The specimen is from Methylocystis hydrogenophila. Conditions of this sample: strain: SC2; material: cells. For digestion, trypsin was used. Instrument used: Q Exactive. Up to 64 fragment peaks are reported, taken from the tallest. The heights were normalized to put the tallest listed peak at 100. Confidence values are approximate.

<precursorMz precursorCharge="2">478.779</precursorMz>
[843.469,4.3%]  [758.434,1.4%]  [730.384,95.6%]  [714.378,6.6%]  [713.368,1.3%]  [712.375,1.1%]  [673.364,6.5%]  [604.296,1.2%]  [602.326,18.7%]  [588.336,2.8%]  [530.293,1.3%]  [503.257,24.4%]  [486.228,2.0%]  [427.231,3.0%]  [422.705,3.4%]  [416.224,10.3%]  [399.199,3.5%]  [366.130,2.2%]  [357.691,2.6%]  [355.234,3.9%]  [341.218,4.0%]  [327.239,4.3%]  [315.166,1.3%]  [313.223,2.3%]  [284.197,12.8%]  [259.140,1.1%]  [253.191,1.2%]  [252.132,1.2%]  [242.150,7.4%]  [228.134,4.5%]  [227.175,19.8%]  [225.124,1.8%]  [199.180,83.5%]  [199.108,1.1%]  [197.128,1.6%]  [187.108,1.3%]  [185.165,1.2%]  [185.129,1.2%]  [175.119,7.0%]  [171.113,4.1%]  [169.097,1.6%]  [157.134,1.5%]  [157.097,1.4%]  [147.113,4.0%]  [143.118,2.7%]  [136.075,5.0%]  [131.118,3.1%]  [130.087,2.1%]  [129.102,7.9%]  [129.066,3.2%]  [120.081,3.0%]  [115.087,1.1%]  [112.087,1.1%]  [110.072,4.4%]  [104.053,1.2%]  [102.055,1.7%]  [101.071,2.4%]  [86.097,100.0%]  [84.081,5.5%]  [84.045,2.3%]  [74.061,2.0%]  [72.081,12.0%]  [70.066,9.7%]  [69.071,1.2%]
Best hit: LIGAVSPSGR
Reliability: 0.99
Elemental formula: C41H73N13O13
Cleavages seen: 7 of 9
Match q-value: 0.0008
Neutral mass: 955.543 Da
Residues the ladder does not order: P7-G9
What each peak is:
[843.469,4.3%][y9]  [758.434,1.4%][none]  [730.384,95.6%][y8]  [714.378,6.6%][none]  [713.368,1.3%][none]  [712.375,1.1%][y8-H2O]  [673.364,6.5%][y7]  [604.296,1.2%][none]  [602.326,18.7%][y6]  [588.336,2.8%][none]  [530.293,1.3%][none]  [503.257,24.4%][y5]  [486.228,2.0%][y5-NH3]  [427.231,3.0%][none]  [422.705,3.4%][none]  [416.224,10.3%][y4]  [399.199,3.5%][y4-NH3]  [366.130,2.2%][none]  [357.691,2.6%][none]  [355.234,3.9%][b4]  [341.218,4.0%][internal IGAV]  [327.239,4.3%][a4]  [315.166,1.3%][internal GAVS]  [313.223,2.3%][none]  [284.197,12.8%][b3]  [259.140,1.1%][none]  [253.191,1.2%][none]  [252.132,1.2%][y5++]  [242.150,7.4%][internal IGA]  [228.134,4.5%][internal GAV]  [227.175,19.8%][b2]  [225.124,1.8%][none]  [199.180,83.5%][a2]  [199.108,1.1%][none]  [197.128,1.6%][none]  [187.108,1.3%][internal VS]  [185.165,1.2%][none]  [185.129,1.2%][none]  [175.119,7.0%][y1]  [171.113,4.1%][internal IG]  [169.097,1.6%][internal VS-H2O]  [157.134,1.5%][none]  [157.097,1.4%][none]  [147.113,4.0%][none]  [143.118,2.7%][internal IG-CO]  [136.075,5.0%][none]  [131.118,3.1%][none]  [130.087,2.1%][none]  [129.102,7.9%][none]  [129.066,3.2%][internal GA]  [120.081,3.0%][none]  [115.087,1.1%][none]  [112.087,1.1%][R-NH3 immonium]  [110.072,4.4%][none]  [104.053,1.2%][none]  [102.055,1.7%][none]  [101.071,2.4%][internal GA-CO]  [86.097,100.0%][L/I immonium]  [84.081,5.5%][none]  [84.045,2.3%][none]  [74.061,2.0%][none]  [72.081,12.0%][V immonium]  [70.066,9.7%][P immonium]  [69.071,1.2%][none]